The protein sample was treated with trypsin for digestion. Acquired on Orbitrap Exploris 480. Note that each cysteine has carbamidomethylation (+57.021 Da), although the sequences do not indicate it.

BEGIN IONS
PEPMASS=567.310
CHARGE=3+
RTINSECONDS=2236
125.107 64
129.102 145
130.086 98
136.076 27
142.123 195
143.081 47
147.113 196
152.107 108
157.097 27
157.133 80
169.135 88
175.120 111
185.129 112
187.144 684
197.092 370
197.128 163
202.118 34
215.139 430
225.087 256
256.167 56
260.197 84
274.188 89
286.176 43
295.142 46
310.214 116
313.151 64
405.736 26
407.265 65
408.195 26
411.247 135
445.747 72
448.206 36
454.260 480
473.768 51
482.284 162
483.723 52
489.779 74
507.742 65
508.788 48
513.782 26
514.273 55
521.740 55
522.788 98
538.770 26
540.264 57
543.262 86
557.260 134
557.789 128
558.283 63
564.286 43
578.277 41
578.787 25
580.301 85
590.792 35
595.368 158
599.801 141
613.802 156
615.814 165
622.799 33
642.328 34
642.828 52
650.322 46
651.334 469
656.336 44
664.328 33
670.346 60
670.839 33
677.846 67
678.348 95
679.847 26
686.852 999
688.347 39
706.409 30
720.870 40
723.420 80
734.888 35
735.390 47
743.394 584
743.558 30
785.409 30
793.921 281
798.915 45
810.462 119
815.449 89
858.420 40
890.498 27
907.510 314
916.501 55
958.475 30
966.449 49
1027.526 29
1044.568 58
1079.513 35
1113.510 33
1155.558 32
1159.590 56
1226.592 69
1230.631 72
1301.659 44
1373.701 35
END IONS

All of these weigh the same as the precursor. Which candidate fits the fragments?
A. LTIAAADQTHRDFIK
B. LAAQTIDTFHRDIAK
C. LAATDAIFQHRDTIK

A, i.e. LTIAAADQTHRDFIK.

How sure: 99%
Matched peaks: 147.113 y1 | 260.197 y2 | 407.265 y3 | 815.449 y6 | 916.501 y7 | 1044.568 y8 | 522.788 y8^2 | 1159.590 y9 | 580.301 y9^2 | 1230.631 y10 | 615.814 y10^2 | 1301.659 y11 | 651.334 y11^2 | 686.852 y12^2 | 743.394 y13^2 | 793.921 y14^2 | 215.139 b2 | 720.870 b13^2 | 129.102 y1-H2O | 130.086 y1-NH3 | 1027.526 y8-NH3 | 513.782 y8-H2O^2 | 514.273 y8-NH3^2 | 642.328 y11-H2O^2 | 642.828 y11-NH3^2 | 677.846 y12-H2O^2 | 734.888 y13-NH3^2 | 785.409 y14-NH3^2 | 197.128 b2-H2O | 310.214 b3-H2O | 187.144 a2 | 143.081 internal AA | 157.133 internal IA-CO | 185.129 internal IA | 256.167 internal IAA | 286.176 internal TIA | 678.348 y12-H2O^2 M+1 | 735.390 y13-NH3^2 M+1